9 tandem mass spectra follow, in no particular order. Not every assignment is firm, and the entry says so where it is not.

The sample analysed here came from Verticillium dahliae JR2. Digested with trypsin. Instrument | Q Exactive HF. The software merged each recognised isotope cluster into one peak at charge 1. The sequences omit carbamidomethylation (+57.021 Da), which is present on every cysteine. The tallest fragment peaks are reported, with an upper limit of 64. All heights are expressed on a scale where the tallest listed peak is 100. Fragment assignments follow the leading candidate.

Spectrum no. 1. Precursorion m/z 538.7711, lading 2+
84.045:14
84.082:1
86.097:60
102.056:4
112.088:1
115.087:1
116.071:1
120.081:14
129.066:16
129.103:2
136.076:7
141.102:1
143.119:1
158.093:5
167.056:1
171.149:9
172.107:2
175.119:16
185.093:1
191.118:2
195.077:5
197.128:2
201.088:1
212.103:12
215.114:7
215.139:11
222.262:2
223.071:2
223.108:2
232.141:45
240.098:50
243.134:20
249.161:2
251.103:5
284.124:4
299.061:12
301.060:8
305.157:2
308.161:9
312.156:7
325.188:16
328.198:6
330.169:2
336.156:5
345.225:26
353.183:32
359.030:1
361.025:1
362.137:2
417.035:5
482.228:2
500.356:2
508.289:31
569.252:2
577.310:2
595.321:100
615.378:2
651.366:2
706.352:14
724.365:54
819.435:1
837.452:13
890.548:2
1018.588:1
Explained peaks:
175.119 → y1
232.141 → y2
345.225 → y3
508.289 → y4
595.321 → y5
724.365 → y6
837.452 → y7
240.098 → b2
353.183 → b3
482.228 → b4
569.252 → b5
158.093 → y1-NH3
215.114 → y2-NH3
328.198 → y3-NH3
577.310 → y5-H2O
706.352 → y6-H2O
819.435 → y7-H2O
223.071 → b2-NH3
336.156 → b3-NH3
84.045 → a1
212.103 → a2
325.188 → a3
215.139 → internal LE-CO
223.108 → internal SY-CO
243.134 → internal LE
251.103 → internal SY
312.156 → internal LES-H2O
330.169 → internal LES
86.097 → L/I immonium
102.056 → E immonium
112.088 → R-NH3 immonium
136.076 → Y immonium
ID: [Gln->pyro-Glu]-QQLESYIGR
P(correct): 99%
PTMs: cyclisation to pyroglutamate on the N-terminus; Chemical formula: C47H73N13O16; Backbone bonds with an ion: 7 of 8; Observed mass: 1075.528 Da

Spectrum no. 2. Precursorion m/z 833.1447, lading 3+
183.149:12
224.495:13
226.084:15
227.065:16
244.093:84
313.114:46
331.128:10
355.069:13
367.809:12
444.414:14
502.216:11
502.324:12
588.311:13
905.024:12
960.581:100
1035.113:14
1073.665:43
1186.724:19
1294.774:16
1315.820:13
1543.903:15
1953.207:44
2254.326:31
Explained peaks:
502.324 → y4
960.581 → y8
1073.665 → y9
1186.724 → y10
1953.207 → y17
2254.326 → y20
244.093 → b2
331.128 → b3
226.084 → b2-H2O
227.065 → b2-NH3
313.114 → b3-H2O
ID: DQSVDPISLLDKLLPVYVELLK
P(correct): 90%
PTMs: none; Chemical formula: C116H193N25O35; Backbone bonds with an ion: 7 of 21; Observed mass: 2496.412 Da

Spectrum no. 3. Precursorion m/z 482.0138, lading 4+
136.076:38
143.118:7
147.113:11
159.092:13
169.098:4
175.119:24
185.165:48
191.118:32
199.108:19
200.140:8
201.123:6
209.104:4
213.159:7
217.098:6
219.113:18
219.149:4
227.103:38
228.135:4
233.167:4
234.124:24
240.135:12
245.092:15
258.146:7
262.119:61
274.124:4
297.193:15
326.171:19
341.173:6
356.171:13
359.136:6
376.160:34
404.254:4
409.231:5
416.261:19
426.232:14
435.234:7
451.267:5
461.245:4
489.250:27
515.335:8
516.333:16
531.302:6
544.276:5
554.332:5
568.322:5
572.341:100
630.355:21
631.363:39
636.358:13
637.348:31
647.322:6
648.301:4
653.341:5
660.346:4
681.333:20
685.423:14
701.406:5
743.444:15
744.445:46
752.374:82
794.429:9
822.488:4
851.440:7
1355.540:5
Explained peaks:
147.113 → y1
404.254 → y3
572.341 → y5
685.423 → y6
822.488 → y7
262.119 → b2
376.160 → b3
489.250 → b4
258.146 → y2-H2O
554.332 → y5-H2O
245.092 → b2-NH3
359.136 → b3-NH3
234.124 → a2
297.193 → internal PAK
326.171 → internal PEV
356.171 → internal FAH
426.232 → internal PAKE
544.276 → internal PEVFA
681.333 → internal PEVFAH
ID: NFNLAPEVFAHIPAKEK
P(correct): 99%
PTMs: none; Chemical formula: C90H137N23O24; Backbone bonds with an ion: 8 of 16; Observed mass: 1924.026 Da

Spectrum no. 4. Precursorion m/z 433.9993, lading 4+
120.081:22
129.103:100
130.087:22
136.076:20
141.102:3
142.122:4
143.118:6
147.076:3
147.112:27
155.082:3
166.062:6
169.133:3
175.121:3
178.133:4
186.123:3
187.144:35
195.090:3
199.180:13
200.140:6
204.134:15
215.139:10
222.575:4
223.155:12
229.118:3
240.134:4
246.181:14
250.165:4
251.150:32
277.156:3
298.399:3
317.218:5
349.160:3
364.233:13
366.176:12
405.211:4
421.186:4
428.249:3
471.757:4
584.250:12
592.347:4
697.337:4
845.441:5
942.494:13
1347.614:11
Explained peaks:
147.112 → y1
246.181 → y2
845.441 → y7
942.494 → y8
471.757 → y8²⁺
364.233 → b3
592.347 → b5
129.103 → y1-H2O
130.087 → y1-NH3
199.180 → a2
366.176 → internal HLD
428.249 → internal LDAK
136.076 → Y immonium
ID: ILHLDAKPGEHYLVK
P(correct): 90%
PTMs: none; Chemical formula: C81H129N21O21; Backbone bonds with an ion: 6 of 14; Observed mass: 1731.968 Da

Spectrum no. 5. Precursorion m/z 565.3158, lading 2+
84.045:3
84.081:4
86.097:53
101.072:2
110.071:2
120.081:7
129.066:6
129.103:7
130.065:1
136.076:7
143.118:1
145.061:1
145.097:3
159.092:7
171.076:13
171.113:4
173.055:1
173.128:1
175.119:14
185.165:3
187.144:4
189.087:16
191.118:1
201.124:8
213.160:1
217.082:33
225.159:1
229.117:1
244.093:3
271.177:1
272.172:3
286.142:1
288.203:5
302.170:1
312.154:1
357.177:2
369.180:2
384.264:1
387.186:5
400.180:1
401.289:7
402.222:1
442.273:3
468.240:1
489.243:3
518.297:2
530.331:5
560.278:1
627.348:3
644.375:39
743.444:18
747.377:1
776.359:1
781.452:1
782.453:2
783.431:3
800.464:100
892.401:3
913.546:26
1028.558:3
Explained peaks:
175.119 → y1
288.203 → y2
401.289 → y3
530.331 → y4
644.375 → y5
743.444 → y6
800.464 → y7
913.546 → y8
217.082 → b2
387.186 → b4
271.177 → y2-NH3
384.264 → y3-NH3
627.348 → y5-NH3
782.453 → y7-H2O
783.431 → y7-NH3
312.154 → b3-H2O
369.180 → b4-H2O
468.240 → b5-H2O
189.087 → a2
302.170 → a3
143.118 → internal IG-CO
171.113 → internal IG
201.124 → internal DI-CO
229.117 → internal DI
244.093 → internal NE
286.142 → internal DIG
357.177 → internal NEL
400.180 → internal GVNE
84.045 → E-H2O immonium
86.097 → L/I immonium
ID: TDIGVNELLR
P(correct): 99%
PTMs: none; Chemical formula: C48H84N14O17; Backbone bonds with an ion: 8 of 9; Observed mass: 1128.617 Da

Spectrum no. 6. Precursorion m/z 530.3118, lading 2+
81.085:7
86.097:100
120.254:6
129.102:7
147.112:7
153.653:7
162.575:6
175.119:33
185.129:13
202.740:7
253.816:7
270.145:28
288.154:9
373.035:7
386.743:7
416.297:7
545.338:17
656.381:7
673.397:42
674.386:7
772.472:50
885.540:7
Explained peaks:
175.119 → y1
416.297 → y3
545.338 → y4
673.397 → y5
772.472 → y6
386.743 → y6²⁺
885.540 → y7
288.154 → b3
270.145 → b3-H2O
86.097 → L/I immonium
ID: SSIVQELKR
P(correct): 99%
PTMs: none; Chemical formula: C45H82N14O15; Backbone bonds with an ion: 6 of 8; Observed mass: 1058.609 Da

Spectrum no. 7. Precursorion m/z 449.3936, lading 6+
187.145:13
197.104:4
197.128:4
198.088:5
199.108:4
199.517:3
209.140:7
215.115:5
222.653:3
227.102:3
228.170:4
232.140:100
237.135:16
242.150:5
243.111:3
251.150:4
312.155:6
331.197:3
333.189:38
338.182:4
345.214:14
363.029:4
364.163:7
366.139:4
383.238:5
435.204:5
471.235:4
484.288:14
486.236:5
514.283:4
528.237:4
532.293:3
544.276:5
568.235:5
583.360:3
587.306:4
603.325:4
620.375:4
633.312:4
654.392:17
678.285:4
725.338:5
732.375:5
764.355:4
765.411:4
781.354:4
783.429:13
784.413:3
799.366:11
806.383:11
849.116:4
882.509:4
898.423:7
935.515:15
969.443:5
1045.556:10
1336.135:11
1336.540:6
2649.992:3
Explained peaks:
232.140 → y2
333.189 → y3
633.312 → y5
732.375 → y6
228.170 → b2
215.115 → y2-NH3
312.155 → internal PVD
364.163 → internal PEH
678.285 → internal PEHANE
ID: VKPEHANEKYPVDTDVHVNWTGR
P(correct): 60%
Observed mass: 2690.318 Da

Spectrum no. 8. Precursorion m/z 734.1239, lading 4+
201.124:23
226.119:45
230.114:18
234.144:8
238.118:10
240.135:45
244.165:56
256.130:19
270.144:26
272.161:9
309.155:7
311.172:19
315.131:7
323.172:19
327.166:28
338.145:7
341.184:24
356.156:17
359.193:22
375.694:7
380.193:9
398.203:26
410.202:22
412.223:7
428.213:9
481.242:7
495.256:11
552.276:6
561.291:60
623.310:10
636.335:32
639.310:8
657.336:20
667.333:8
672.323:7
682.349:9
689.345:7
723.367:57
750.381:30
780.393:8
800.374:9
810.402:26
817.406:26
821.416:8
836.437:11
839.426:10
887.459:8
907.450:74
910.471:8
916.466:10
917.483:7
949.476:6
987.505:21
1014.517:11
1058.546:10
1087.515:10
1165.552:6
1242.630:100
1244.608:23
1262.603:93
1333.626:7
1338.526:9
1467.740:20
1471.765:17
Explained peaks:
244.165 → y2
636.335 → y6
723.367 → y7
810.402 → y8
907.450 → y9
1165.552 → y12
1262.603 → y13
1333.626 → y14
667.333 → y14²⁺
821.416 → y24³⁺
201.124 → b2
359.193 → b4
836.437 → b16²⁺
1244.608 → y13-H2O
270.144 → b3-H2O
341.184 → b4-H2O
1242.630 → b25-H2O²⁺
226.119 → internal APG
272.161 → internal SAL
338.145 → internal AEH
356.156 → internal PGSN
ID: LSSALIAEHGKDIQHAPGSNPSSGFSTPK
P(correct): 90%
PTMs: none; Chemical formula: C127H201N37O43; Backbone bonds with an ion: 11 of 28; Observed mass: 2932.466 Da

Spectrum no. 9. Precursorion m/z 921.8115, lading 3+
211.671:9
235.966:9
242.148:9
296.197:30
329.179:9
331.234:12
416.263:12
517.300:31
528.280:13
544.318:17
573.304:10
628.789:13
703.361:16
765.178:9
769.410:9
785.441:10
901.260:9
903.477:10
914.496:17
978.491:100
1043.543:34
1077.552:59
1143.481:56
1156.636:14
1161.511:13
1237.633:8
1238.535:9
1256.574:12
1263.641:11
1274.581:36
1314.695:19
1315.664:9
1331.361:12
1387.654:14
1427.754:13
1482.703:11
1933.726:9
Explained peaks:
331.234 → y3
517.300 → y5
703.361 → y7
978.491 → y10
1077.552 → y11
1263.641 → y13
329.179 → b4
1161.511 → b12
1274.581 → b13
1387.654 → b14
1143.481 → b12-H2O
1256.574 → b13-H2O
ID: IGGTTSNQDDATILLSVVGFAADGEALK
P(correct): 90%
PTMs: none; Chemical formula: C119H195N31O44; Backbone bonds with an ion: 10 of 27; Observed mass: 2762.413 Da